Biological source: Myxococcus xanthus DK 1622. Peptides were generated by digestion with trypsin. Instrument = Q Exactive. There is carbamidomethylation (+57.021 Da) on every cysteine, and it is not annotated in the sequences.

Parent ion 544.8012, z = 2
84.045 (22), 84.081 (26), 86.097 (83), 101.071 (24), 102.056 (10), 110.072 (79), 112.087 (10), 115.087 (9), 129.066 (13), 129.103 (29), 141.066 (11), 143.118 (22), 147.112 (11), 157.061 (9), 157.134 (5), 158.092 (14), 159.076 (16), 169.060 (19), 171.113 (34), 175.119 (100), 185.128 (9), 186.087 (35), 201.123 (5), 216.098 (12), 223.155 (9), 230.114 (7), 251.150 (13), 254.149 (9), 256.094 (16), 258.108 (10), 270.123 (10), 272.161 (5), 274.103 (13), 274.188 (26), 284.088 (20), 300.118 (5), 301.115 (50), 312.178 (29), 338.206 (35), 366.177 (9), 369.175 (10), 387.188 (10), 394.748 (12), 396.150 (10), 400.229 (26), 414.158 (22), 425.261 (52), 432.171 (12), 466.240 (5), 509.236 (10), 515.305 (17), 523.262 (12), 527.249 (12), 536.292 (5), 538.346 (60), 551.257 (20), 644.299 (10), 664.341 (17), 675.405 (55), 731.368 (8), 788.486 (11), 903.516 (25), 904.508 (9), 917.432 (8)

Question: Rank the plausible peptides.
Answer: GQDLHIIHR 0.99

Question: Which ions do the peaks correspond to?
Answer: immonium Q-17 = 84.045; immonium L/I = 86.097; immonium Q = 101.071; immonium H = 110.072; immonium R-17 = 112.087; a2 = 158.092; b2-17 = 169.060; y1 = 175.119; b2 = 186.087; LH-28 internal = 223.155; LH internal = 251.150; b3-17 = 284.088; b3 = 301.115; y2 = 312.178; y5(2+) = 338.206; DLH internal = 366.177; y6(2+) = 394.748; y3 = 425.261; a5 = 523.262; precursor-17(2+) = 536.292; y4 = 538.346; b5 = 551.257; b6 = 664.341; y5 = 675.405; y6 = 788.486; y7 = 903.516

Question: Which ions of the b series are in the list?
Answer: b2, b3, b5 and b6.

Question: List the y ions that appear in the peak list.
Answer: y1, y2, y3, y4, y5, y6 and y7.

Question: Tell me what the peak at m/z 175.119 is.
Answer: Assignment for m/z 175.119: y1, i.e. the last residue (R), charge 1+.